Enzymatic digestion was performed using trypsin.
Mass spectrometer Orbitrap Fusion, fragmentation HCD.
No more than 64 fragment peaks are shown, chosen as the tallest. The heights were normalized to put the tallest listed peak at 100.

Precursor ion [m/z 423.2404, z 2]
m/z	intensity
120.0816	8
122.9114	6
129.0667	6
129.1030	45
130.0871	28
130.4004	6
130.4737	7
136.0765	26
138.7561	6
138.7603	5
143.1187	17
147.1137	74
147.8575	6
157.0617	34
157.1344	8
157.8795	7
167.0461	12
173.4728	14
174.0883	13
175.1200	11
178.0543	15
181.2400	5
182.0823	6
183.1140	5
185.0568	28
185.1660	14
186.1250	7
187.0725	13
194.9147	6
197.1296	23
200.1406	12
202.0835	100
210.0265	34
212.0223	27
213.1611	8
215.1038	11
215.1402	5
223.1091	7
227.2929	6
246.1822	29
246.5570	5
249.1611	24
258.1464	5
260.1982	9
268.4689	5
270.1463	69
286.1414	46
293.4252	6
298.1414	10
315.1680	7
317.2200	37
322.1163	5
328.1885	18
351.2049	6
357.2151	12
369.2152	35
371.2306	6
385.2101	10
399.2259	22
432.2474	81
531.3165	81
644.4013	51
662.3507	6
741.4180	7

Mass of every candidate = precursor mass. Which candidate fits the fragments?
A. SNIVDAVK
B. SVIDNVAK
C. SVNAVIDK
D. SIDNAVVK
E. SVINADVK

Option A, SNIVDAVK. Looking at matched b and y ions, we get 8 for A, 2 for B, 1 for C, 2 for D and 3 for E.

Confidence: 99%
What each peak is:
129.1030: y1-H2O
130.0871: y1-NH3
147.1137: y1
174.0883: a2
185.0568: b2-NH3
185.1660: int IV-CO
187.0725: int DA
202.0835: b2
213.1611: int IV
215.1038: int VD
246.1822: y2
286.1414: int VDA
298.1414: b3-NH3
315.1680: b3
317.2200: y3
328.1885: int IVD
385.2101: int VDAV
399.2259: int IVDA
432.2474: y4
531.3165: y5
644.4013: y6
741.4180: y7-NH3